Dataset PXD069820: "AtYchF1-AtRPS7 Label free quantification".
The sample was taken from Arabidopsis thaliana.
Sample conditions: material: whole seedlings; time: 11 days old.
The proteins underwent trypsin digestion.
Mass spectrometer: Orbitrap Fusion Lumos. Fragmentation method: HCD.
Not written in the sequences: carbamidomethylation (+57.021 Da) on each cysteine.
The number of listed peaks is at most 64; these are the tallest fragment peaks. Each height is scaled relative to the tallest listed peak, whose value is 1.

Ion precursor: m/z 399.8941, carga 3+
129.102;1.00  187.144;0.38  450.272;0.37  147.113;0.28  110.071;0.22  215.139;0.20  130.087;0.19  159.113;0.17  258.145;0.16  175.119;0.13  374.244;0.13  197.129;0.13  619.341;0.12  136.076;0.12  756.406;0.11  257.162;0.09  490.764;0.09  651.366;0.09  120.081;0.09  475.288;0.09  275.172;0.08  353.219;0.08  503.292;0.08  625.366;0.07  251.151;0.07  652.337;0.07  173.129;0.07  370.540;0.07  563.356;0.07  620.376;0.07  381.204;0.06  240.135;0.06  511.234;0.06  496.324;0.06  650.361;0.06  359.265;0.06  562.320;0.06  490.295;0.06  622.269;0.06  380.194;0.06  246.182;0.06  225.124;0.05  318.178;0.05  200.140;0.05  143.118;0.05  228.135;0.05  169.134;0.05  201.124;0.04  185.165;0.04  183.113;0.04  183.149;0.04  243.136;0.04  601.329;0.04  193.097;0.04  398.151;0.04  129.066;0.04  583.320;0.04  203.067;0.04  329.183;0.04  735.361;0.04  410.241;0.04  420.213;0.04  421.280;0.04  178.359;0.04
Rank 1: AKELMEHLVK
Probability correct: 99%
Modifications: none
Calculated mass: 1196.6587 Da
Precursor error: +1.5 ppm
Intensity explained: 38%
Cleavages seen: 8 of 9
Residues the ladder does not order: A1-K2
Peak labels:
129.102;1.00 [y1-18]  187.144;0.38 [?]  450.272;0.37 [?]  147.113;0.28 [y1]  110.071;0.22 [immonium H]  215.139;0.20 [?]  130.087;0.19 [y1-17]  159.113;0.17 [?]  258.145;0.16 [?]  175.119;0.13 [?]  374.244;0.13 [?]  197.129;0.13 [?]  619.341;0.12 [?]  136.076;0.12 [?]  756.406;0.11 [y6]  257.162;0.09 [?]  490.764;0.09 [y8-18^2]  651.366;0.09 [?]  120.081;0.09 [?]  475.288;0.09 [?]  275.172;0.08 [?]  353.219;0.08 [?]  503.292;0.08 [?]  625.366;0.07 [y5]  251.151;0.07 [?]  652.337;0.07 [?]  173.129;0.07 [?]  370.540;0.07 [?]  563.356;0.07 [?]  620.376;0.07 [?]  381.204;0.06 [?]  240.135;0.06 [?]  511.234;0.06 [int(LMEH)]  496.324;0.06 [y4]  650.361;0.06 [?]  359.265;0.06 [y3]  562.320;0.06 [?]  490.295;0.06 [?]  622.269;0.06 [?]  380.194;0.06 [int(EHL)]  246.182;0.06 [y2]  225.124;0.05 [?]  318.178;0.05 [?]  200.140;0.05 [b2]  143.118;0.05 [?]  228.135;0.05 [?]  169.134;0.05 [?]  201.124;0.04 [?]  185.165;0.04 [?]  183.113;0.04 [b2-17]  183.149;0.04 [?]  243.136;0.04 [?]  601.329;0.04 [?]  193.097;0.04 [?]  398.151;0.04 [int(MEH)]  129.066;0.04 [?]  583.320;0.04 [?]  203.067;0.04 [?]  329.183;0.04 [b3]  735.361;0.04 [?]  410.241;0.04 [?]  420.213;0.04 [b7^2]  421.280;0.04 [?]  178.359;0.04 [?]